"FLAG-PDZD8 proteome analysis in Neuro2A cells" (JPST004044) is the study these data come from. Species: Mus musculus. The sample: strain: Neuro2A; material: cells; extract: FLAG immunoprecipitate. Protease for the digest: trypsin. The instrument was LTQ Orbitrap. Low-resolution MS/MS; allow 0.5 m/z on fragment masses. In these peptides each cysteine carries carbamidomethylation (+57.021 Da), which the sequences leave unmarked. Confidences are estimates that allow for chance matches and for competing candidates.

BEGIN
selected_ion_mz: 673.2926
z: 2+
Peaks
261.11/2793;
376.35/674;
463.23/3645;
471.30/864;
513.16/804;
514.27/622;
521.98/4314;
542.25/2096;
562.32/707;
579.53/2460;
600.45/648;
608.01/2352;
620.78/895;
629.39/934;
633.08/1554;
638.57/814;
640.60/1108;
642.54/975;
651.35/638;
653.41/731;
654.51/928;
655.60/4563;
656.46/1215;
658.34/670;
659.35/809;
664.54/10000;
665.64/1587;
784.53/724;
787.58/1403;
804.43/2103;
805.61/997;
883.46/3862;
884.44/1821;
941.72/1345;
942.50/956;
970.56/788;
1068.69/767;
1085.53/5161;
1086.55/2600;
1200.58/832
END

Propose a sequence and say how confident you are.
1. MGDTHQNVSDNK (prob. 99%)

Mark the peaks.
- 261.11: y2
- 376.35: y3
- 463.23: y4
- 562.32: y5
- 804.43: y7
- 471.30: y8++
- 521.98: y9++
- 579.53: y10++
- 608.01: y11++
- 542.25: b5
- 784.53: b7
- 883.46: b8
- 970.56: b9
- 1085.53: b10
- 600.45: b11++
- 658.34: y6-H2O
- 659.35: y6-NH3
- 653.41: b6-NH3
- 664.54: precursor-H2O++
- 805.61: y7 M+1
- 884.44: b8 M+1
- 1086.55: b10 M+1

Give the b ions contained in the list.
b5, b7, b8, b9, b10 and b11.

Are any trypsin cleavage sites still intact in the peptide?
Missed sites: 0.